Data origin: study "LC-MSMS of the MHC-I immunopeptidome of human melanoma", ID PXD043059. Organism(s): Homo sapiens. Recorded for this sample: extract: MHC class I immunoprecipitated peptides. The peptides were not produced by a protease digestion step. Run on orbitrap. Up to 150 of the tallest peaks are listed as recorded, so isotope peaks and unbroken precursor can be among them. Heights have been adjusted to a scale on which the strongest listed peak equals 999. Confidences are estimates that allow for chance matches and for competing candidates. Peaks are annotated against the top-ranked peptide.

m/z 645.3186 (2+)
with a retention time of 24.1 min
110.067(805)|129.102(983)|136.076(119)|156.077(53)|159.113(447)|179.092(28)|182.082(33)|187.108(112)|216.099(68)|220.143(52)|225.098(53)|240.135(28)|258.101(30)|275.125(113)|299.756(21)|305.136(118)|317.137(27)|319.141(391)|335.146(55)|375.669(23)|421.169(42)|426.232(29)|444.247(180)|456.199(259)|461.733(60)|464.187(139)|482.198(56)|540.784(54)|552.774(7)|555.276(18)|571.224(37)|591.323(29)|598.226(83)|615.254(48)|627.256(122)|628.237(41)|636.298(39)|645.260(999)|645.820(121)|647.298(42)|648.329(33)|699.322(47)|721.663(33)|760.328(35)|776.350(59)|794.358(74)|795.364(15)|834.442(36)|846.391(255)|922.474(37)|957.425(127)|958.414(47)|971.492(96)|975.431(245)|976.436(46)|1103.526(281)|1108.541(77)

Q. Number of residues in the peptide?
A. Residue count: 10.

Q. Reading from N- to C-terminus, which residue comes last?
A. Tyrosine, i.e. Y.

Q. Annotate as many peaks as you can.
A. 182.082 is y1 | 319.141 is y2 | 456.199 is y3 | 571.224 is y4 | 699.322 is y5 | 846.391 is y6 | 975.431 is y7 | 1103.526 is y8 | 187.108 is b2 | 444.247 is b4 | 591.323 is b5 | 834.442 is b7 | 971.492 is b8 | 1108.541 is b9 | 957.425 is y7-18 | 958.414 is y7-17 | 426.232 is b4-18 | 159.113 is a2 | 275.125 is int. HH | 136.076 is Y immonium | 976.436 is y7 13C

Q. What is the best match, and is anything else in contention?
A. SVKEFKDHHY
Conf.: 99%
Lower-ranked matches: none in contention

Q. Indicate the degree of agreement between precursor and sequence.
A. Compared with the calculated m/z (645.3173), the error amounts to +2.0 ppm.